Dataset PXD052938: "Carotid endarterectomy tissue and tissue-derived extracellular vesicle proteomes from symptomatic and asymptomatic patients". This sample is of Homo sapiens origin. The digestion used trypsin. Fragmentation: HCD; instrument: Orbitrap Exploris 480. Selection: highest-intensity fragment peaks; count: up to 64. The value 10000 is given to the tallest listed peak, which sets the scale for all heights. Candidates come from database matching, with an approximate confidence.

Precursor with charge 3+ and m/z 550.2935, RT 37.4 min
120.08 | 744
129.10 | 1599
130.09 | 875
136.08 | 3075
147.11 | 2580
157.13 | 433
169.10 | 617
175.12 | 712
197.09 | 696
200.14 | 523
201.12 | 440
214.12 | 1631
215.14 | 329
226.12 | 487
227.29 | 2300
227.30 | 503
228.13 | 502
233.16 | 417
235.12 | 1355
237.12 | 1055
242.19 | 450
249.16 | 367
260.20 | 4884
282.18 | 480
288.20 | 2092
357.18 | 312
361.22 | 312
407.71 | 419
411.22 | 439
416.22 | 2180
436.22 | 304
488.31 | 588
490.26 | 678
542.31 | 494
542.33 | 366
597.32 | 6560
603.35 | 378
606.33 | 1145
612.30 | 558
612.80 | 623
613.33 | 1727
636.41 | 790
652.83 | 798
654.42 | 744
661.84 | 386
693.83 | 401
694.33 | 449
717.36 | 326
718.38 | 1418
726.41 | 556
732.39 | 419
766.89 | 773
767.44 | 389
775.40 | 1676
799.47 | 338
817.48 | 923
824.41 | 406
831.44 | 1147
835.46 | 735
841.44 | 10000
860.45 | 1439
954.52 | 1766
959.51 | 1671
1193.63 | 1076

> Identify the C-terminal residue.
The residue is arginine (R).

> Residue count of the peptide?
14 residues in total.

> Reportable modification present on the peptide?
No reportable modification.

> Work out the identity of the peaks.
175.12 -> y_1+ | 361.22 -> y_3+ | 490.26 -> y_4+ | 603.35 -> y_5+ | 732.39 -> y_6+ | 860.45 -> y_7+ | 959.51 -> y_8+ | 1193.63 -> y_10+ | 597.32 -> y_10++ | 661.84 -> y_11++ | 718.38 -> y_12++ | 775.40 -> y_13++ | 214.12 -> b_2+ | 237.12 -> y_4-NH3++ | 652.83 -> y_11-H2O++ | 766.89 -> y_13-NH3++ | 197.09 -> b_2-NH3+ | 357.18 -> int. NLE

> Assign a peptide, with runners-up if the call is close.
VNLEPHVQEIEVSR
Match probability: 99%